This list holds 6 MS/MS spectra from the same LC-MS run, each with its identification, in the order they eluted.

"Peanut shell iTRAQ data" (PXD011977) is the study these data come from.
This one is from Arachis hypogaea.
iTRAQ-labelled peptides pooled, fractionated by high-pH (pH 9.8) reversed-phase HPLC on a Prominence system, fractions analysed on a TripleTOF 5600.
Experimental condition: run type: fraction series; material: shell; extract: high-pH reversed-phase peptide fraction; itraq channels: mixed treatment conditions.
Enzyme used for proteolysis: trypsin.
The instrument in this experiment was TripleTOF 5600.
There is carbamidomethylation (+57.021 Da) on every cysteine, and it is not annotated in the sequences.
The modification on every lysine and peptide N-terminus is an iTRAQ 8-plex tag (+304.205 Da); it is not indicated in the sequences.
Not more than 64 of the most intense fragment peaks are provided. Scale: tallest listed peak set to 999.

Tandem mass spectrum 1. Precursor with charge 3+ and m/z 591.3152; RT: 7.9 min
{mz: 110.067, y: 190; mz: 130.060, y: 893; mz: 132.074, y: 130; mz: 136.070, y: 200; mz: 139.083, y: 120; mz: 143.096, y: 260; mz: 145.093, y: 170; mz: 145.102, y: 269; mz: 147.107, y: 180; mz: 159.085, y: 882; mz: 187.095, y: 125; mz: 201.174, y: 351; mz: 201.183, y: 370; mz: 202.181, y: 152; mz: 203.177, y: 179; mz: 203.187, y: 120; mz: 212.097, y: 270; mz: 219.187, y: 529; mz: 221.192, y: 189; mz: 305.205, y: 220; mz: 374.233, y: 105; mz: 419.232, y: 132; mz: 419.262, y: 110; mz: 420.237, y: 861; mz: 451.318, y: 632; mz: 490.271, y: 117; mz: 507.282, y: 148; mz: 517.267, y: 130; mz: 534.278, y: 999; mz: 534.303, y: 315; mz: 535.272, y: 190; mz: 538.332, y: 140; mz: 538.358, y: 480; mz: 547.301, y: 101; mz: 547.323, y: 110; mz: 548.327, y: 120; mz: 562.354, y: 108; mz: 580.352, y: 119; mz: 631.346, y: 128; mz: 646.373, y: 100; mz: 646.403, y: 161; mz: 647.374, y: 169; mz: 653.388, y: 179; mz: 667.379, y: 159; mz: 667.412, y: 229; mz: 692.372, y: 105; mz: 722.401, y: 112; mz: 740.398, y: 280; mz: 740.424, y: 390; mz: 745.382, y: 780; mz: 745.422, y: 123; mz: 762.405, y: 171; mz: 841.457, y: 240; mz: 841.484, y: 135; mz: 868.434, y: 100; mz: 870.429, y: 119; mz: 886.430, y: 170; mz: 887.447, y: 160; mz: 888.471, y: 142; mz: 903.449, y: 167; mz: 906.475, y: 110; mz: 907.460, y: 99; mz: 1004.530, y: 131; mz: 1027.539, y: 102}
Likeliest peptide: DNPNWTSDSK (confident, 99%)
Monoisotopic mass: 1770.8998 Da
Backbone bonds with an ion: 9 of 9
Order not shown by the fragments: none
Peak assignments:
m/z 451.318: y1
m/z 538.358: y2
m/z 653.388: y3
m/z 740.398: y4
m/z 841.457: y5
m/z 1027.539: y6
m/z 420.237: b1
m/z 534.278: b2
m/z 631.346: b3
m/z 745.382: b4
m/z 722.401: y4-H2O

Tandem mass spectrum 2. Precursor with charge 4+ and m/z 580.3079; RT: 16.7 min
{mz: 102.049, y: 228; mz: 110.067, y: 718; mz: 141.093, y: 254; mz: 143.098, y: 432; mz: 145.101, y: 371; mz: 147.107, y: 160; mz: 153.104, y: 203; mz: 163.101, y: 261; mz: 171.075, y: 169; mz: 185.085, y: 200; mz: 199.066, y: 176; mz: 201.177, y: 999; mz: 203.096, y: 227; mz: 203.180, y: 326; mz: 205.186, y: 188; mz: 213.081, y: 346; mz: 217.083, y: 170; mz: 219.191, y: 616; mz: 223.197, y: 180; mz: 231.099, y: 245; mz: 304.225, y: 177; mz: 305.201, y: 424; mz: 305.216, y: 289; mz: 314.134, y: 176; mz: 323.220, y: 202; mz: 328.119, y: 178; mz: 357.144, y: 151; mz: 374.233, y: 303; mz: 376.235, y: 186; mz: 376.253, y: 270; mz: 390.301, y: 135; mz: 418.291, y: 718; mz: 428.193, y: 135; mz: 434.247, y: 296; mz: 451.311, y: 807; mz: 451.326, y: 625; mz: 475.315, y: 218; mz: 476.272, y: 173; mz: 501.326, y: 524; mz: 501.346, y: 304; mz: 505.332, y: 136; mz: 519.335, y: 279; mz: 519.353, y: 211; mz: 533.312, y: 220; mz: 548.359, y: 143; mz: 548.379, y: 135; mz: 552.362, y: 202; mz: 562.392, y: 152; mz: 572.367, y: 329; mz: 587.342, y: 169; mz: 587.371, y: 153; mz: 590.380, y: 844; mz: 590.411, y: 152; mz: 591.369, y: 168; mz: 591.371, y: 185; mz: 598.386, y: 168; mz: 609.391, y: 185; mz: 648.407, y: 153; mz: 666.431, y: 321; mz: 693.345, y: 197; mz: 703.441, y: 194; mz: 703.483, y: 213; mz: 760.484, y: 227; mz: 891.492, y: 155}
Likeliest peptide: ITALGSTETEESEGGTK (probable, 90%)
Monoisotopic mass: 2317.2110 Da
Backbone bonds with an ion: 7 of 16
Order not shown by the fragments: L4-G5, S6-G14
Peak assignments:
m/z 451.311: y1
m/z 552.362: y2
m/z 609.391: y3
m/z 305.201: y3++
m/z 418.291: b1
m/z 519.353: b2
m/z 590.380: b3
m/z 760.484: b5
m/z 591.371: y3-H2O
m/z 648.407: y4-H2O
m/z 501.326: b2-H2O
m/z 572.367: b3-H2O
m/z 390.301: a1
m/z 562.392: a3

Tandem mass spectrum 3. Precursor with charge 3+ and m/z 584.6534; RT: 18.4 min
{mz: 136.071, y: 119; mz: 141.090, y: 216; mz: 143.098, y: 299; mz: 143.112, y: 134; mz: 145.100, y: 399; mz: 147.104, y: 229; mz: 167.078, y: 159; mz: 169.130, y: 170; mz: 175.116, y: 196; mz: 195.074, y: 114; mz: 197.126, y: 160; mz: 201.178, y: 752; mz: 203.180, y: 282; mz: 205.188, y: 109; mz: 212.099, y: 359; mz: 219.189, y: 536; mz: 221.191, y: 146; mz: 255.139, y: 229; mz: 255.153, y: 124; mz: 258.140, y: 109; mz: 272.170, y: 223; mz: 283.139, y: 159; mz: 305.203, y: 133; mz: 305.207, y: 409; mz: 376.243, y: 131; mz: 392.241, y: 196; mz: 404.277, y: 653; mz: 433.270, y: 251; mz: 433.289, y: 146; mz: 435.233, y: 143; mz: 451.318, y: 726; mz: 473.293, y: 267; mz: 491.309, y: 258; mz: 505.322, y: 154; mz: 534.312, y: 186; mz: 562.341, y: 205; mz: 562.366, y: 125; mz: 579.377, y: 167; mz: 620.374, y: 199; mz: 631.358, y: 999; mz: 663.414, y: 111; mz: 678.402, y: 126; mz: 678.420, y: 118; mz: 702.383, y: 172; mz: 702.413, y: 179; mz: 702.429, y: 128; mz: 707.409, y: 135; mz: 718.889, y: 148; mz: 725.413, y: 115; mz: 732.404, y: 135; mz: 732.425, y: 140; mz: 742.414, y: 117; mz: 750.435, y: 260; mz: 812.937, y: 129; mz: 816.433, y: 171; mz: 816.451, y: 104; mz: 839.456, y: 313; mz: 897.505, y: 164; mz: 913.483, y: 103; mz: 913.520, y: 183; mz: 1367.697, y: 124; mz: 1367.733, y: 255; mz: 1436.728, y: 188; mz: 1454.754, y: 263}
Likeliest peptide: VSFSNPNAPVYPR (confident, 99%)
Monoisotopic mass: 1750.9309 Da
Backbone bonds with an ion: 11 of 12
Order not shown by the fragments: F3-S4
Peak assignments:
m/z 175.116: y1
m/z 272.170: y2
m/z 435.233: y3
m/z 534.312: y4
m/z 631.358: y5
m/z 702.383: y6
m/z 816.433: y7
m/z 913.483: y8
m/z 404.277: b1
m/z 491.309: b2
m/z 725.413: b4
m/z 839.456: b5
m/z 255.139: y2-NH3
m/z 473.293: b2-H2O
m/z 620.374: b3-H2O
m/z 707.409: b4-H2O
m/z 283.139: PNA internal

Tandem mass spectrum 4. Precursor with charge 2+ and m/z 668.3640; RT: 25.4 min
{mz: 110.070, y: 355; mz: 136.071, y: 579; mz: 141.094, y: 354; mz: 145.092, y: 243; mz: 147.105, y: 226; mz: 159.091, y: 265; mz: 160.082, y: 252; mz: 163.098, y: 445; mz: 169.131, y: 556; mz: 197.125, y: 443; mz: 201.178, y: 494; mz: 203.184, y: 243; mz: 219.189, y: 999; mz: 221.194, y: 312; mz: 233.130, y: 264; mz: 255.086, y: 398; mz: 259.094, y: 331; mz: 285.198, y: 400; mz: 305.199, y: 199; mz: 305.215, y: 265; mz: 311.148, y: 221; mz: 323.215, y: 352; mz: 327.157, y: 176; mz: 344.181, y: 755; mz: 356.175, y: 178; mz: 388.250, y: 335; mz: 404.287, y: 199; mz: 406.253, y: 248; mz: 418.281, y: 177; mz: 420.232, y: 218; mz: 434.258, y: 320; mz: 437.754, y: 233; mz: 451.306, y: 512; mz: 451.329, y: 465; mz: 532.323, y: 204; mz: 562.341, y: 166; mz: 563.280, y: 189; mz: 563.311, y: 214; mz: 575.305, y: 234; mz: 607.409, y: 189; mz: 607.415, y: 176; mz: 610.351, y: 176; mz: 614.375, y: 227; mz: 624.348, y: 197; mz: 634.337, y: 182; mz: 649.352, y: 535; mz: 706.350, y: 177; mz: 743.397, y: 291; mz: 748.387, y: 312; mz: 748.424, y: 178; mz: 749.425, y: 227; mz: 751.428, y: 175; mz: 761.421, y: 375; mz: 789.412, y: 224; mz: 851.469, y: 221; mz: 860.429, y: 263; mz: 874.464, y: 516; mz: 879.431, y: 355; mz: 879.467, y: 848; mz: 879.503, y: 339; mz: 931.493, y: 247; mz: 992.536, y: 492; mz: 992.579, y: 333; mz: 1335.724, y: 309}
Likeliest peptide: TNEVMIPVE (probable, 90%)
Monoisotopic mass: 1334.7059 Da
Backbone bonds with an ion: 5 of 8
Order not shown by the fragments: N2-E3, P7-E9
Peak assignments:
m/z 344.181: y3
m/z 406.253: b1
m/z 649.352: b3
m/z 748.424: b4
m/z 879.467: b5
m/z 992.536: b6
m/z 851.469: a5
m/z 1335.724: precursor
m/z 305.215: intact tag

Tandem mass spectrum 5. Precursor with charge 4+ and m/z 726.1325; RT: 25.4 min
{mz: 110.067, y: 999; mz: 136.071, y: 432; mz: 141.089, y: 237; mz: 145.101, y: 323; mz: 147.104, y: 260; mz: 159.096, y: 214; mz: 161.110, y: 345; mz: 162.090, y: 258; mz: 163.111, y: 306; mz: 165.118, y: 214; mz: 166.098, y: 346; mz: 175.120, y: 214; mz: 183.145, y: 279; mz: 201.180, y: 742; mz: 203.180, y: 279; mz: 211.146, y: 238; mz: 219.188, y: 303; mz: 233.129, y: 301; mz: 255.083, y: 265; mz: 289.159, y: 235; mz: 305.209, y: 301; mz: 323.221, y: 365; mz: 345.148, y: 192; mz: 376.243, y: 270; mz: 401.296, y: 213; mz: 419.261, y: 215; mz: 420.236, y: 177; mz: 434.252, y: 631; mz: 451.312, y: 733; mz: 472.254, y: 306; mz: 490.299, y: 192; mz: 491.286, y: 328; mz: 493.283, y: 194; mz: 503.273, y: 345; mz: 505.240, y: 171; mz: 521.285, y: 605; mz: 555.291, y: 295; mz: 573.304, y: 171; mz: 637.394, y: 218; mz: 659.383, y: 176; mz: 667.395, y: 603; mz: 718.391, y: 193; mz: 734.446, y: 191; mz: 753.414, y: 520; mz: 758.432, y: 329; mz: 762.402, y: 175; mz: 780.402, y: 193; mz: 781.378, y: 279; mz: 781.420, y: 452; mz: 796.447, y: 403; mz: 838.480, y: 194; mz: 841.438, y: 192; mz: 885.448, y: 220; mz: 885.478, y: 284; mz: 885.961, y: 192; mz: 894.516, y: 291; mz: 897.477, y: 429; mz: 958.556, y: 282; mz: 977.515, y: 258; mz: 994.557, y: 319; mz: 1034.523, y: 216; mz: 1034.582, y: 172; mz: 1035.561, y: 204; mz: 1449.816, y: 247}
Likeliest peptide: ESPYLTHPIFNTYHTEHELLR (probable, 90%)
Monoisotopic mass: 2900.4764 Da
Backbone bonds with an ion: 8 of 20
Order not shown by the fragments: P3-H7, P8-Y13, H17-L20
Peak assignments:
m/z 175.120: y1
m/z 667.395: y5
m/z 796.447: y6
m/z 897.477: y7
m/z 1034.523: y8
m/z 885.448: y14++
m/z 434.252: b1
m/z 521.285: b2
m/z 503.273: b2-H2O
m/z 977.515: b6-H2O
m/z 493.283: a2
m/z 472.254: PIFN internal
m/z 573.304: PIFNT internal
m/z 305.209: intact tag

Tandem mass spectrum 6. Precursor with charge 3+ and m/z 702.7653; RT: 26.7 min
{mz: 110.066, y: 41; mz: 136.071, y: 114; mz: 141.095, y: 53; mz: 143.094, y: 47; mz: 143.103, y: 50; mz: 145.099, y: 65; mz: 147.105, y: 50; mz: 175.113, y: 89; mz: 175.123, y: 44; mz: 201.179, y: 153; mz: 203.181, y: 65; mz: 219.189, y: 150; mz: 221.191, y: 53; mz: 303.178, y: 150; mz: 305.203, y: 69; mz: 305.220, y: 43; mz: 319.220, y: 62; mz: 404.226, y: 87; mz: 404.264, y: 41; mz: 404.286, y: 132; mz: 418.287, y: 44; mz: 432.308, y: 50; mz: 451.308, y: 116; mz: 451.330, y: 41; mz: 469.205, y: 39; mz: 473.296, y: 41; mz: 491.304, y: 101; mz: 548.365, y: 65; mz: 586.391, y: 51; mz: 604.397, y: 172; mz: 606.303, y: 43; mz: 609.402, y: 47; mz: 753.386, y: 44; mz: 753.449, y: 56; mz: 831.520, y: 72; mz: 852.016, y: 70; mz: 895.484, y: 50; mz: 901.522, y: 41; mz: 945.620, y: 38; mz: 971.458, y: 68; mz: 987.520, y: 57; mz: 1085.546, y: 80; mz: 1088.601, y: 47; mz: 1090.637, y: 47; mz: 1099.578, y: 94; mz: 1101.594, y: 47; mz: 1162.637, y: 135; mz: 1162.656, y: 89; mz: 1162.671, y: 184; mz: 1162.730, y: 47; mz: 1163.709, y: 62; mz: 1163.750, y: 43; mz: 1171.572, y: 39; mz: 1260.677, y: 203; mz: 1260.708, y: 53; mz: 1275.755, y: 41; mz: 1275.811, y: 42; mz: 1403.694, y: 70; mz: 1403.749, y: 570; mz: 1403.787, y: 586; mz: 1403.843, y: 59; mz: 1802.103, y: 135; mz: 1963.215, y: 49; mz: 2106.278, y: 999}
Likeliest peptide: VSLVQIPSKEELR (probable, 90%)
Monoisotopic mass: 2105.2670 Da
Backbone bonds with an ion: 6 of 12
Order not shown by the fragments: P7-R13
Peak assignments:
m/z 1162.671: y7
m/z 1275.755: y8
m/z 1403.843: y9
m/z 852.016: y12++
m/z 404.286: b1
m/z 491.304: b2
m/z 604.397: b3
m/z 831.520: b5
m/z 473.296: b2-H2O
m/z 586.391: b3-H2O
m/z 901.522: b11-NH3++
m/z 2106.278: precursor